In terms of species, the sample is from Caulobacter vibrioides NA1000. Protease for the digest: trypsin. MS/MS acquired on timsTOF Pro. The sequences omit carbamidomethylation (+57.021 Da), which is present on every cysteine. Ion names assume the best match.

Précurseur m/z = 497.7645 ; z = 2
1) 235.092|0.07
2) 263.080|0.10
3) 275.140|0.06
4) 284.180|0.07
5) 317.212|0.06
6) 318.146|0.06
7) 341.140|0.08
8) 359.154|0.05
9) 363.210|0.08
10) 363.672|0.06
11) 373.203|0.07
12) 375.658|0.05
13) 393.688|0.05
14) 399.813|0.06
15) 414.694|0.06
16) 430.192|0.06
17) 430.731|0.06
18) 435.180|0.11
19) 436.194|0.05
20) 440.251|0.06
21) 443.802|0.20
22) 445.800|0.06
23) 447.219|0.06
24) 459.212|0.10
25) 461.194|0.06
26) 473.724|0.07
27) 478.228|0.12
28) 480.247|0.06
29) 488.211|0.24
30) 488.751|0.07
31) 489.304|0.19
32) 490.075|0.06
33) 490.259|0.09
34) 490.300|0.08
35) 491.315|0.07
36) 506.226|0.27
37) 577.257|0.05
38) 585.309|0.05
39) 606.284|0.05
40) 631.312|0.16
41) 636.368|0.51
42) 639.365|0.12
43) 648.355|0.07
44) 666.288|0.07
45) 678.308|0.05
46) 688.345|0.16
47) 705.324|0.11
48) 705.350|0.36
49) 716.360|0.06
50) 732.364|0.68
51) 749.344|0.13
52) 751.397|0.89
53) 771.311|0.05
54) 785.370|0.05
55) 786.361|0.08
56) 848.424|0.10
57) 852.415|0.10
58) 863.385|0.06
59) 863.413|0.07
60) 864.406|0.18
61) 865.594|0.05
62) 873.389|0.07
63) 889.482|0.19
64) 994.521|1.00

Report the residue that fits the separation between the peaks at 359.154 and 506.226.
The interval measures 147.072 and matches phenylalanine (F), residue mass 147.068.

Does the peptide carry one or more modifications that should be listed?
None to report.

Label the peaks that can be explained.
489.30 [y5+] | 636.37 [y6+] | 751.40 [y7+] | 440.25 [y8++] | 359.15 [b3+] | 506.23 [b4+] | 577.26 [b5+] | 678.31 [b6+] | 749.34 [b7+] | 848.42 [b8+] | 341.14 [b3-H2O+] | 488.21 [b4-H2O+] | 478.23 [a4+] | 488.75 [parent-H2O++] | 994.52 [parent+]

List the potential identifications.
  DKDFATAVK, almost certain

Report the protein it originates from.
Pyridine nucleotide-disulfide oxidoreductase domain-containing protein 2 (CCNA_03221, A0A0H3CEC1), residues 529 to 537.